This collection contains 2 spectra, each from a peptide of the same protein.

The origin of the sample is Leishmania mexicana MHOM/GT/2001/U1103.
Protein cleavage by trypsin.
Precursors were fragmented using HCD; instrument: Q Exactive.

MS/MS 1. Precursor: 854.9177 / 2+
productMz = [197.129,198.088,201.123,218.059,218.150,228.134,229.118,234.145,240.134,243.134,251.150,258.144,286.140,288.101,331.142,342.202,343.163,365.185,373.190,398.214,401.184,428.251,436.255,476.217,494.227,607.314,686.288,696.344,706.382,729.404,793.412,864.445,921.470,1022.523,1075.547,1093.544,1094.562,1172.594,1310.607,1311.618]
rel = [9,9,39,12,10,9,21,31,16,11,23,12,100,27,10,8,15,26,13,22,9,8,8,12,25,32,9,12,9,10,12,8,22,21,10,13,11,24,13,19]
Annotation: {"286.140": "b3+", "201.123": "internal LD-CO", "607.314": "y5+", "234.145": "y2+", "365.185": "y3+", "494.227": "y4+", "921.470": "y9+", "229.118": "internal LD", "1022.523": "y10+", "1311.618": "y13+ M+1", "1310.607": "y13+", "793.412": "y7+", "218.059": "internal GC[+57.0215]", "476.217": "y4-H2O+", "258.144": "a3+", "243.134": "internal LE", "1075.547": "y11-H2O+", "331.142": "internal IGC[+57.0215]", "706.382": "y6+", "864.445": "y8+", "342.202": "internal LDI"}
Match: GLDIGC[+57.0215]ATGASVLEMSK 99%

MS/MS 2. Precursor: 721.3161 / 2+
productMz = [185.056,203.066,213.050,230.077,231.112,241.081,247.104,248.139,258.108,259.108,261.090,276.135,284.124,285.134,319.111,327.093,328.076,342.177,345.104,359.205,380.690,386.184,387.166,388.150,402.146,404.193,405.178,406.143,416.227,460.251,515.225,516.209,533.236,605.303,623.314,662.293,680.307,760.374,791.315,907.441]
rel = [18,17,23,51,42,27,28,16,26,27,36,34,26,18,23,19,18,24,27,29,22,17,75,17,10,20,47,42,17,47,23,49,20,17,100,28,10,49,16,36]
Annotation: {"623.314": "y5+", "760.374": "y6+", "460.251": "y4+", "406.143": "b3+", "907.441": "y7+", "359.205": "y3+", "342.177": "y3-NH3+", "380.690": "y6++", "605.303": "y5-H2O+"}
Match: [-17.0265]-QYMEFHYTPSR 95%

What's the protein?
Methyltransferase type 11 domain-containing protein (LMXM_26_2000, E9AYI0).

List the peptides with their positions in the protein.
QYMEFHYTPSR (83-93), GLDIGCATGASVLEMSK (130-146).

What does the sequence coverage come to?
8% coverage, from 28 of 348 residues.